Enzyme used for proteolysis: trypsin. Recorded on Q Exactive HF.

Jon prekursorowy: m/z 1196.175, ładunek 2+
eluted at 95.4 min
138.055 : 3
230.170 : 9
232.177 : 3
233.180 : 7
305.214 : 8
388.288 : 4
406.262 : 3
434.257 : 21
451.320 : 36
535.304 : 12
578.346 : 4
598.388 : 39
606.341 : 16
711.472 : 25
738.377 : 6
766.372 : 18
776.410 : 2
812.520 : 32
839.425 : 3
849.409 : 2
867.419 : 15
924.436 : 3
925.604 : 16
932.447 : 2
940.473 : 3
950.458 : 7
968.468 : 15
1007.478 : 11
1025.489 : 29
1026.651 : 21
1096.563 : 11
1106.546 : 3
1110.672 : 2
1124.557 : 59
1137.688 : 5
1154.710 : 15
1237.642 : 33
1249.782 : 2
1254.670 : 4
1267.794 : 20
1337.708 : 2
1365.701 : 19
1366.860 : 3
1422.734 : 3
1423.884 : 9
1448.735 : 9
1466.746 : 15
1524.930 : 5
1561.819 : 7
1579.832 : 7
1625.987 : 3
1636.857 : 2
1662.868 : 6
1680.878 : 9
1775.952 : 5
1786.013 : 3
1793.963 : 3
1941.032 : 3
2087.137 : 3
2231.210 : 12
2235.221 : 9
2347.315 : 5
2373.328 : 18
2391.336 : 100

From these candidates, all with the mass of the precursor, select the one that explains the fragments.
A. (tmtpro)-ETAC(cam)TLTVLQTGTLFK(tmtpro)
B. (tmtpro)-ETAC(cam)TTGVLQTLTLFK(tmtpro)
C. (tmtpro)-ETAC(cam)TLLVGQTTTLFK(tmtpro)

It's B: (tmtpro)-ETAC(cam)TTGVLQTLTLFK(tmtpro). Per candidate, the matched b and y ions number 16 for A, 28 for B and 16 for C.

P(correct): 99%
Peak annotations: tag ion 305.214, a(1) 406.262, b(1) 434.257, y(1) 451.320, b(2) 535.304, a(3) 578.346, y(2) 598.388, b(3) 606.341, y(3) 711.472, a(4) 738.377, b(4) 766.372, y(4) 812.520, a(5) 839.425, b(5)-H2O 849.409, b(5) 867.419, y(5) 925.604, a(6) 940.473, b(6)-H2O 950.458, b(6) 968.468, b(7)-H2O 1007.478, b(7) 1025.489, y(6) 1026.651, a(8) 1096.563, b(8)-H2O 1106.546, b(8) 1124.557, y(7)-NH3 1137.688, y(7) 1154.710, b(9) 1237.642, y(8)-H2O 1249.782, y(8) 1267.794, a(10) 1337.708, b(10) 1365.701, y(9) 1366.860, y(10) 1423.884, b(11)-H2O 1448.735, b(11) 1466.746, y(11) 1524.930, b(12)-H2O 1561.819, b(12) 1579.832, y(12) 1625.987, b(13)-H2O 1662.868, b(13) 1680.878, b(14)-H2O 1775.952, y(13) 1786.013, b(14) 1793.963, b(15) 1941.032, precursor 2391.336